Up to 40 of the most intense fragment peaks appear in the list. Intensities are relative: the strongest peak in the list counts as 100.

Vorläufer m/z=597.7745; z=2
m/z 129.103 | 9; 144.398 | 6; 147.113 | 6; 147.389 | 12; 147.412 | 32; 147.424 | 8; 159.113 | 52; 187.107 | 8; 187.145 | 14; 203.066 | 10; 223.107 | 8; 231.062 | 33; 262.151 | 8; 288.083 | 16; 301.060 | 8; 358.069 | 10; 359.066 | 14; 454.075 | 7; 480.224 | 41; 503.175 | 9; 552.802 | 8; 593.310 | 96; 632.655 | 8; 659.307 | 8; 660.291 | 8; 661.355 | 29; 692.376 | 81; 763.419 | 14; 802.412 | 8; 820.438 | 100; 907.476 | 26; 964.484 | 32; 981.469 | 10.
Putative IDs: {"DDGSGAVLSMSR": "99%"}
Modified residues: none
Explained intensity: 63%
Protein match: 3-oxoacyl-[acyl-carrier-protein] synthase (LOC113491726, A0A7E5V8N6)
Protein positions: 292-303
Taxon: Trichoplusia ni
Measured neutral mass: 1193.534 Da
Annotated peaks: y2+ = 262.151, y4+ = 480.224, y5+ = 593.310, y6+ = 692.376, y7+ = 763.419, y8+ = 820.438, y9+ = 907.476, y10+ = 964.484, b2+ = 231.062, b3+ = 288.083, b6+ = 503.175, a2+ = 203.066

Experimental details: Organisms in this study: Spodoptera frugiperda and Trichoplusia ni. Sample details: strain: High Five; material: cells; extract: tryptic peptides, high pH reversed-phase prefractionated; method: MaxQuant Andromeda peak list, HCD FTMS. Peptides were produced with trypsin as the protease. Processing: isotope clusters collapsed and converted to charge 1; other peaks left as measured.